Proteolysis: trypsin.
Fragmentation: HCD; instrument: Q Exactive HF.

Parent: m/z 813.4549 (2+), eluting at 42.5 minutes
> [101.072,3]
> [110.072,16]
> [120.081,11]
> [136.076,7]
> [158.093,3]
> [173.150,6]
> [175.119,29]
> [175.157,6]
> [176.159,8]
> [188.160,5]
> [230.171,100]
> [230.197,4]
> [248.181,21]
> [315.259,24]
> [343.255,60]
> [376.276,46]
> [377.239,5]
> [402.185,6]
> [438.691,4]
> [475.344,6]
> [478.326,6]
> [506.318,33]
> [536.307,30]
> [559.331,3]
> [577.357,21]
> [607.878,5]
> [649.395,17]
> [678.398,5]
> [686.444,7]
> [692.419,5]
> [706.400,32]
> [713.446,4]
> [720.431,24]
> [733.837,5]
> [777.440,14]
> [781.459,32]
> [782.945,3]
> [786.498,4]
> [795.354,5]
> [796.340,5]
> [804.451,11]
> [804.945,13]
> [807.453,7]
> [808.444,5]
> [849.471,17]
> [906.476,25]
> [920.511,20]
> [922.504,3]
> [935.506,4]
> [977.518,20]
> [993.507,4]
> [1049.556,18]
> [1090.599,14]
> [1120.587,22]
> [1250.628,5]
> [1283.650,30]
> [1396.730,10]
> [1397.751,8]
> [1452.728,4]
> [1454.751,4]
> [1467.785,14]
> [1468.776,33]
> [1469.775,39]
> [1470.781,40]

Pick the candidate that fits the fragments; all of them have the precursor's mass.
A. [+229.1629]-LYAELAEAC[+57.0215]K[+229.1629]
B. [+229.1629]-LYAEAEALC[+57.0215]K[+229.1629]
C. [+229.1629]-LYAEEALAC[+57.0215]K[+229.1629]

B, i.e. [+229.1629]-LYAEAEALC[+57.0215]K[+229.1629]. Matched b and y ion counts: 12 for A, 18 for B and 14 for C.

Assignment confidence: very strong, 99%
Peak annotations:
mz,ion
136.08,immonium Y
230.17,cleaved tag
315.26,a1
343.26,b1
376.28,y1
478.33,a2
506.32,b2
536.31,y2
577.36,b3
649.40,y3
678.40,a4
706.40,b4
720.43,y4
777.44,b5
804.45,parent-18^2
804.95,parent-17^2
849.47,y5
906.48,b6
920.51,y6
977.52,b7
1049.56,y7
1090.60,b8
1120.59,y8
1250.63,b9
1283.65,y9